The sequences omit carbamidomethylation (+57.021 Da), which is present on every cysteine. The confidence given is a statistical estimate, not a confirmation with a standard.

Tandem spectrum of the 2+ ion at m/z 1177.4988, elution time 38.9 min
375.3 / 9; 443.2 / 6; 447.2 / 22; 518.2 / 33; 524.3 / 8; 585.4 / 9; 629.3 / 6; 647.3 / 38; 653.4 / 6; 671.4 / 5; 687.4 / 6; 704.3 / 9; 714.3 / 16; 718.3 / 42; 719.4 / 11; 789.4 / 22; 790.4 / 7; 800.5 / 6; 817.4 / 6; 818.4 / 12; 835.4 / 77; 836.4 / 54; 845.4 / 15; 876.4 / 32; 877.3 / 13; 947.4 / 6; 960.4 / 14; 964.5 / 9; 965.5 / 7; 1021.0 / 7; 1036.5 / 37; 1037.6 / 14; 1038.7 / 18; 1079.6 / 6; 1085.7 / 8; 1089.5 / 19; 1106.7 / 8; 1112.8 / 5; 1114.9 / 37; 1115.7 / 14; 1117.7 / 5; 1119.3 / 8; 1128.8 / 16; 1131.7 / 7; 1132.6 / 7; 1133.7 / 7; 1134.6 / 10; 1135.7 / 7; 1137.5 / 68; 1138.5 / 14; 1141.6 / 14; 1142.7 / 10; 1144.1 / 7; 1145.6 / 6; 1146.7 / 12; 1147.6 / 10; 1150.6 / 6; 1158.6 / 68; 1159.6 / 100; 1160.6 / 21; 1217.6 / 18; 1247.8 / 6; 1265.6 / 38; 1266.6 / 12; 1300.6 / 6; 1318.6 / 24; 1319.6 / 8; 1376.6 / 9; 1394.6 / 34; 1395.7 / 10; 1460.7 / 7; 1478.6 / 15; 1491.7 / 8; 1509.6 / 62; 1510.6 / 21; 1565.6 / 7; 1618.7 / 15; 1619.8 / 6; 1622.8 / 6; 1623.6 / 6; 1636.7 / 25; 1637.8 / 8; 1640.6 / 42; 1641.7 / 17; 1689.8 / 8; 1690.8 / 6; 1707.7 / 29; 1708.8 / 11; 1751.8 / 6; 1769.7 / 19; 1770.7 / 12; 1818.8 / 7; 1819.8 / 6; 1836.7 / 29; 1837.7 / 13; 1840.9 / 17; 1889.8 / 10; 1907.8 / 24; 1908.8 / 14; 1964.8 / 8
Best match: ALEEAAEMDEQTCSAAEAGASGR (confidence 99%)
Mods: only the fixed ones; Chemical formula: C91H148N28O41S2; Matched intensity: 61%; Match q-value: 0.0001; From protein: Uncharacterized protein (CHLRE_12g492450v5, A0A2K3D1X2); Organism: Chlamydomonas reinhardtii; Measured neutral mass: 2352.983 Da; Residues the ladder does not order: A1-E3, A20-R23
Annotated peaks: 1137.5 (y12), 1509.6 (y15), 718.3 (y8), 1640.6 (y16), 1265.6 (y13), 647.3 (y7), 1036.5 (y11), 1394.6 (y14), 518.2 (y6), 876.4 (y10), 1707.7 (b16), 1836.7 (b17), 1636.7 (b15), 1318.6 (b12), 1907.8 (b18), 789.4 (y9), 447.2 (y5), 1510.6 (y15 iso1), 1769.7 (y17), 1089.5 (b10), 1217.6 (b11), 1641.7 (y16 iso1), 1840.9 (y18), 714.3 (b7), 845.4 (b8), 1618.7 (b15-H2O), 1478.6 (b13), 1908.8 (b18 iso1), 960.4 (b9), 1138.5 (y12 iso1), 1037.6 (y11 iso1), 877.3 (y10 iso1), 1837.7 (b17 iso1), 1770.7 (y17 iso1), 1266.6 (y13 iso1), 719.4 (y8 iso1), 1708.8 (b16 iso1), 1889.8 (b18-H2O), 1395.7 (y14 iso1), 1376.6 (y14-H2O), 585.4 (b6), 1319.6 (b12 iso1), 1637.8 (b15 iso1), 1964.8 (b19), 1491.7 (y15-H2O), 1460.7 (b13-H2O), 1565.6 (b14), 1021.0 (y20^2+), 1818.8 (b17-H2O), 790.4 (y9 iso1), 817.4 (a8), 1623.6 (y16-NH3), 947.4 (y19-H2O^2+), 443.2 (b4), 1751.8 (y17-H2O), 1300.6 (b12-H2O), 629.3 (y7-H2O)

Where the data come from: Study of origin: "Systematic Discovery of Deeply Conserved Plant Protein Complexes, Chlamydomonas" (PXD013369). Species of origin: Chlamydomonas reinhardtii. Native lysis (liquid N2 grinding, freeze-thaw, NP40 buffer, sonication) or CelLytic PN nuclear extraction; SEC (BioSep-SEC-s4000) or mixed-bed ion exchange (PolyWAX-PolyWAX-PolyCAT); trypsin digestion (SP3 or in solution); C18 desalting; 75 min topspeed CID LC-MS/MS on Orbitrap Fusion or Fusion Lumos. The digestion used trypsin. Frag. method: CID. Low-resolution MS/MS; allow 0.5 m/z on fragment masses.